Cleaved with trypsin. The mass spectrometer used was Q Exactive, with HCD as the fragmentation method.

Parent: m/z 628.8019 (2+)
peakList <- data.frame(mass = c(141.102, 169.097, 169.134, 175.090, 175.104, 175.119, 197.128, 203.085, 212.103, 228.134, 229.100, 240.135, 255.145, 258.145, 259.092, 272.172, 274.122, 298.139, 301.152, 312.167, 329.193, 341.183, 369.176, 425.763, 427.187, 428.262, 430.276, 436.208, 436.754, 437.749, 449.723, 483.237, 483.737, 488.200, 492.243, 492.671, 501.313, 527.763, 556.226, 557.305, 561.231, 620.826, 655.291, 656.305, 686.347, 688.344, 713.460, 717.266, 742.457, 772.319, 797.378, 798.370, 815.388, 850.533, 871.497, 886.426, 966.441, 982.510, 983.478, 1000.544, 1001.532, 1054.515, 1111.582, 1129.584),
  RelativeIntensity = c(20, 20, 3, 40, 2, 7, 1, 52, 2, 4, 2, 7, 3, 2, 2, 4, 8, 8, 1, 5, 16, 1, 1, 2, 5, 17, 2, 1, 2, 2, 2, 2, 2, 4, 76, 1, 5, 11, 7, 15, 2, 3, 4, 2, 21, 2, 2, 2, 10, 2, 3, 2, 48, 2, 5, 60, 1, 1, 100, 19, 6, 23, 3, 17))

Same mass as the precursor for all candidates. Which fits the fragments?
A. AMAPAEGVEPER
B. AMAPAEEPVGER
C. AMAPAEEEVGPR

Option C, AMAPAEEEVGPR.

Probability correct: 0.99
Annotated peaks: 141.102 [internal AP-CO] | 169.097 [internal AP] | 175.090 [a2] | 175.119 [y1] | 203.085 [b2] | 240.135 [internal APA] | 255.145 [y2-NH3] | 259.092 [internal EE] | 272.172 [y2] | 274.122 [b3] | 298.139 [internal PAE] | 312.167 [y3-NH3] | 329.193 [y3] | 369.176 [internal APAE] | 428.262 [y4] | 483.237 [y9-H2O++] | 483.737 [y9-H2O++ iso1] | 492.243 [y9++] | 527.763 [y10++] | 556.226 [internal PAEEE] | 557.305 [y5] | 655.291 [internal PAEEEV] | 686.347 [y6] | 797.378 [y7-H2O] | 798.370 [y7-NH3] | 815.388 [y7] | 886.426 [y8] | 983.478 [y9] | 1054.515 [y10]
Likely interfering peptide: KEEELQAALAR, 2+, precursor 629.34. Ions: 258.145 [b2] | 430.276 [y4] | 501.313 [y5] | 742.457 [y7] | 871.497 [y8] | 1000.544 [y9] | 1129.584 [y10]